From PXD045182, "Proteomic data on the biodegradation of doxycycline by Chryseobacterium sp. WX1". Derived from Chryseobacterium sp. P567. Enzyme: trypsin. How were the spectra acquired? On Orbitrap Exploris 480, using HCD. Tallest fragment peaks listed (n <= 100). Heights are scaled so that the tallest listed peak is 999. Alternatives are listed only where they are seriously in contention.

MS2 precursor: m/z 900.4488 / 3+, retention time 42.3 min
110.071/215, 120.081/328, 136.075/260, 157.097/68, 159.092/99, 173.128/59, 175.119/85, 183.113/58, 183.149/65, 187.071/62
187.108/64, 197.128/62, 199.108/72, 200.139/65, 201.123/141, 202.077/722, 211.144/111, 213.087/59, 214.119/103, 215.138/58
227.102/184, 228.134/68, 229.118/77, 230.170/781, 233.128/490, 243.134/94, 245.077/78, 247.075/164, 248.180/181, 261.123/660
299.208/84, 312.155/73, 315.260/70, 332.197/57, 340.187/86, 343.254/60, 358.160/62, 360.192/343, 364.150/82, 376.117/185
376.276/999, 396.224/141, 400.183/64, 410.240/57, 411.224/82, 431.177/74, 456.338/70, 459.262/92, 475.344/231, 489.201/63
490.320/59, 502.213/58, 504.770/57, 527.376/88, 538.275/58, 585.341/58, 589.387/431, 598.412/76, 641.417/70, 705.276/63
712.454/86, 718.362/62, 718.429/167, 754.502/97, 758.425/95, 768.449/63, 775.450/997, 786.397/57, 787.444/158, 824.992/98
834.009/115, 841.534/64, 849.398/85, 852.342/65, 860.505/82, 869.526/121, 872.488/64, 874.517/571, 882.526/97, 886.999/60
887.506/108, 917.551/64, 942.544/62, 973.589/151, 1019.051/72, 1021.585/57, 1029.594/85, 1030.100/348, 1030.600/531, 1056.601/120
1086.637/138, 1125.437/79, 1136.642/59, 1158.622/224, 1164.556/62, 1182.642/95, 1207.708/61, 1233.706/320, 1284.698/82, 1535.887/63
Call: MDELSEFASDVEIPYVVGENVK[TMT6plex]
Estimated confidence: 99%
PTMs: a TMT 6/10/11-plex tag on K22; Formula: C117[13C]4H188N25[15N]O41S; Calculated monoisotopic mass: 2698.3251 Da; Precursor error: -0.2 ppm; Share of listed intensity explained: 44%; Backbone bonds with an ion: 15 of 21; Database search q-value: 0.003; Order taken from the database: M1-D2, S5-E6, A8-D10, V11-I13
Ions assigned: 120.081 (imm(F)); 136.075 (imm(Y)); 230.170 (whole tag); 247.075 (b2); 340.187 (int EIP); 358.160 (int DEL); 360.192 (int PYV); 364.150 (int SEF); 376.117 (b3); 376.276 (y1); 400.183 (int VGEN); 431.177 (int SDVE); 459.262 (int PYVV); 475.344 (y2); 489.201 (b4); 589.387 (y3); 705.276 (b6); 718.429 (y4); 758.425 (y5-NH3); 775.450 (y5); 852.342 (b7); 874.517 (y6); 973.589 (y7); 1125.437 (b10); 1136.642 (y8); 1233.706 (y9)